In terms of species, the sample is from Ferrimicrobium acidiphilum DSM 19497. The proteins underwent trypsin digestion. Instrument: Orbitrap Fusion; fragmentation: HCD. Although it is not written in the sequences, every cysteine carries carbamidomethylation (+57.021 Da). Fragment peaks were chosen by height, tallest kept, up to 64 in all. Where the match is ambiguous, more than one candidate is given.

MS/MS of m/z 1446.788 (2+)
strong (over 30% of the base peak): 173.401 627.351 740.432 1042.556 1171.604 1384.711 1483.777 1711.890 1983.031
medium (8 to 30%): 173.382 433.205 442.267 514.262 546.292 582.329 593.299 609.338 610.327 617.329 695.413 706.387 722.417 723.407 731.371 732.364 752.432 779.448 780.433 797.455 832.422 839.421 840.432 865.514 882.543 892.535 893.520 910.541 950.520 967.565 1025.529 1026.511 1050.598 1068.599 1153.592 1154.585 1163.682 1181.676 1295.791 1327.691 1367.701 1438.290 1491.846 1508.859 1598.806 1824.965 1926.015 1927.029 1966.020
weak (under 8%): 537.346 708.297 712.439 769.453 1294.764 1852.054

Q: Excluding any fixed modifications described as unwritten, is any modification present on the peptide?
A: Yes: deamidation on Q19.

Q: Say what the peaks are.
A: 433.205 is y4, 546.292 is y5 +L, 617.329 is y6 +A, 731.371 is y7 +N, 832.422 is y8 +T, 1042.556 is y10 +PL, 1171.604 is y11 +Q(deam), 1327.691 is y13 +GV, 1384.711 is y14 +G, 1483.777 is y15 +V, 1598.806 is y16 +D, 1711.890 is y17 +L, 1824.965 is y18 +I, 1926.015 is y19 +T, 1983.031 is y20 +G, 514.262 is b5, 627.351 is b6 +L, 740.432 is b7 +L, 797.455 is b8 +G, 910.541 is b9 +L, 967.565 is b10 +G, 1068.599 is b11 +T, 1181.676 is b12 +I, 1294.764 is b13 +L, 1508.859 is b15 +DV, 1025.529 is y10-NH3, 1153.592 is y11-H2O, 1154.585 is y11-NH3, 1367.701 is y14-NH3, 1966.020 is y20-NH3, 609.338 is b6-H2O, 610.327 is b6-NH3, 722.417 is b7-H2O, 723.407 is b7-NH3, 779.448 is b8-H2O, 780.433 is b8-NH3, 892.535 is b9-H2O, 893.520 is b9-NH3, 950.520 is b10-NH3, 1050.598 is b11-H2O, 1163.682 is b12-H2O, 1491.846 is b15-NH3, 712.439 is a7, 882.543 is a9, 1438.290 is parent-NH3^2, 442.267 is internal-SQLL, 1927.029 is y19 13C

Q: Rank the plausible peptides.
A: {"LGQSQLLGLGTILDVGGVQ(deam)PLTNALNDGK": "98%"}

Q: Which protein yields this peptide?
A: D-alanyl-D-alanine carboxypeptidase (FEAC_08450, A0A0D8FWD0), residues 289 to 317.

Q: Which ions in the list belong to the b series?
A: b5, b6, b7, b8, b9, b10, b11, b12, b13 and b15.

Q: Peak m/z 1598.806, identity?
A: The annotation at m/z 1598.806 is y16, which stands for the last 16 residues (DVGGVQPLTNALNDGK), charge 1+.

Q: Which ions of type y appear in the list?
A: y4, y5, y6, y7, y8, y10, y11, y13, y14, y15, y16, y17, y18, y19 and y20.